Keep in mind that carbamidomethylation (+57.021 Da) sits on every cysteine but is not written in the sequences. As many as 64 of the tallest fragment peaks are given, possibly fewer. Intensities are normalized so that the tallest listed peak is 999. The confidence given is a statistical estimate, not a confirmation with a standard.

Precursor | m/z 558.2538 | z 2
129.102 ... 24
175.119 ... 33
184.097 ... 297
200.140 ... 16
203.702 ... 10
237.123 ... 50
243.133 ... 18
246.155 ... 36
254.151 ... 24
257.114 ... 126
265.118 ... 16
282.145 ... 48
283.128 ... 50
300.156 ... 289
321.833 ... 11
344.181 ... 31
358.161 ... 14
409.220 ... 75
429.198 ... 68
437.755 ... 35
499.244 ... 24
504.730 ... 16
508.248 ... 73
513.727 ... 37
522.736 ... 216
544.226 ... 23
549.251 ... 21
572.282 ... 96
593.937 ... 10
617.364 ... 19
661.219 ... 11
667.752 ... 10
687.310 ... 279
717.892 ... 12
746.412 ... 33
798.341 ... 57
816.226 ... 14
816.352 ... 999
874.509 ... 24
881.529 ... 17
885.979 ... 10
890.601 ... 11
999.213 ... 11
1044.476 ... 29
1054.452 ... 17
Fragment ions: 175.119: y1; 246.155: y2; 409.220: y3; 572.282: y4; 687.310: y5; 816.352: y6; 522.736: y7^2+; 300.156: b2; 429.198: b3; 544.226: b4; 798.341: y6-18; 513.727: y7-18^2+; 282.145: b2-18; 283.128: b2-17; 549.251: parent-18^2+; 358.161: int K[+100.0160]E
Possible peptides:
  AK[+100.0160]EDYYAR | confident
Modified residues: succinylation on K2
Molecular formula: C49H70N12O18
Monoisotopic mass: 1114.4931 Da
Precursor mass error: -0.1 ppm
Explained intensity: 70%
Bond coverage: 7 of 7
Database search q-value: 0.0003
Protein: F(1)-ATPase inhibitor STF1, mitochondrial (STF1, P01098)
Residues: 46-53

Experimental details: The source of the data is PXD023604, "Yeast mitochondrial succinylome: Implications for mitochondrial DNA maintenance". The origin of the sample is Saccharomyces cerevisiae. Mitoplast proteins acetone-precipitated, reduced, alkylated, trypsin-digested, oxidised with H2O2, C18 SPE; 5% kept for protein background, 95% enriched with anti-succinyllysine antibody resin; LC-MS/MS on LTQ Orbitrap Elite. Sample conditions: material: mitochondria (mitoplasts); genotype: wild type; extract: anti-succinyllysine enrichment. The protein sample was treated with trypsin for digestion. MS2 spectra: HCD, acquired on LTQ Orbitrap Elite.